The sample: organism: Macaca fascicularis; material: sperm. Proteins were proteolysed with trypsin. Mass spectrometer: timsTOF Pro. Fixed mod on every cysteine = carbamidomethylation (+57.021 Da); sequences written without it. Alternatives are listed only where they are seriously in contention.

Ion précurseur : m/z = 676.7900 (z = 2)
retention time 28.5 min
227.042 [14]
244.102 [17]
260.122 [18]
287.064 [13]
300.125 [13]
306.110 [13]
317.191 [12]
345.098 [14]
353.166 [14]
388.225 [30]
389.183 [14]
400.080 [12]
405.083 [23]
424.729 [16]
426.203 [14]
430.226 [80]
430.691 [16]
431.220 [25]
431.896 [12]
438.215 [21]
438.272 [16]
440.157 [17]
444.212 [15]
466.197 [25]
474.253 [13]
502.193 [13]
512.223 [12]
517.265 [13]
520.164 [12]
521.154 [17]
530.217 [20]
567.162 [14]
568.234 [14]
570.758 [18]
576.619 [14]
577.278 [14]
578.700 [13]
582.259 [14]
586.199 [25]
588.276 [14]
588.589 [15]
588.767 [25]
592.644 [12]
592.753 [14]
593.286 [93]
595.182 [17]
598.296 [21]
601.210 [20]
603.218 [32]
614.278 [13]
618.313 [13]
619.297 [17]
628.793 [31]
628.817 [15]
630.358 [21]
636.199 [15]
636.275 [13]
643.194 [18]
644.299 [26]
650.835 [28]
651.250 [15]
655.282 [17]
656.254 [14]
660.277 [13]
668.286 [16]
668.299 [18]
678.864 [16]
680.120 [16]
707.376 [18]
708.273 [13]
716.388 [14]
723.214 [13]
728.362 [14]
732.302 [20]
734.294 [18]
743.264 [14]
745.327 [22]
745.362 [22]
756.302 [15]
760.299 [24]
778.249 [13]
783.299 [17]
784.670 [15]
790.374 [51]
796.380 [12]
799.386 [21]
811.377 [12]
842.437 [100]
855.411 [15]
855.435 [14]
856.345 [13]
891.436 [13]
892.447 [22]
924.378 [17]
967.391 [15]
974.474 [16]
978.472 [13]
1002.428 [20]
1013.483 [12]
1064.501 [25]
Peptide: CQDGWIYPDAK
Probability: 90%
Also possible: none found
Modified residues: only the fixed ones
Monoisotopic mass: 1351.5867 Da
Matched intensity: 16%
Bond coverage: 4 of 10
Precursor neutral mass: 1351.565 Da
Stretches of unproven order: C1-Q2, D3-G4, W5-I6, P8-K11
Explained peaks: 430.226 y4, 438.215 y7-NH3++, 593.286 y5, 668.286 parent-NH3++, 732.302 a6, 760.299 b6, 892.447 y7, 1064.501 y9